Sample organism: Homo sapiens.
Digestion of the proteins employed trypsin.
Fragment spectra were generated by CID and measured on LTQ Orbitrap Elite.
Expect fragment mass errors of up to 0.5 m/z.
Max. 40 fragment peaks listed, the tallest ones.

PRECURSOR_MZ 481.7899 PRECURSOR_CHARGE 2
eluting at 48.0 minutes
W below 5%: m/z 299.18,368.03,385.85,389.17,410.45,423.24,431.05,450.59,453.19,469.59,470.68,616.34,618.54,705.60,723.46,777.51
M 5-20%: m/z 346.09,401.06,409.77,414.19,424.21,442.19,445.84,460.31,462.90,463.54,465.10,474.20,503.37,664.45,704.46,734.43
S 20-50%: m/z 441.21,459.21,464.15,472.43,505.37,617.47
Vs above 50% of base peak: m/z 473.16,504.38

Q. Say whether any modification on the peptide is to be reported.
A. Yes, a heavy SILAC label on R9.

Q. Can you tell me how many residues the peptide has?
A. It has 9 residues.

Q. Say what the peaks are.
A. y4 504.38, y5 617.47, y6 704.46, y7^2 409.77, b4 346.09, b5 459.21, b5-H2O 441.21, prec-H2O^2 473.16, b5 isotope 460.31, y4 isotope 505.37, y5 isotope 618.54, y6 isotope 705.60

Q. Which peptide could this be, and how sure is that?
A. GSNSLPLLR(+6), 0.99

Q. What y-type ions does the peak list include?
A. y4, y5, y6 and y7.

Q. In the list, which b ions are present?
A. b4 and b5.

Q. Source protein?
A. Transmembrane protein 33 (TMEM33, P57088), residues 135 to 143.

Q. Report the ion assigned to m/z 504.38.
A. Ion y4 is the peak at m/z 504.38: the last 4 residues (PLLR), charge 1+.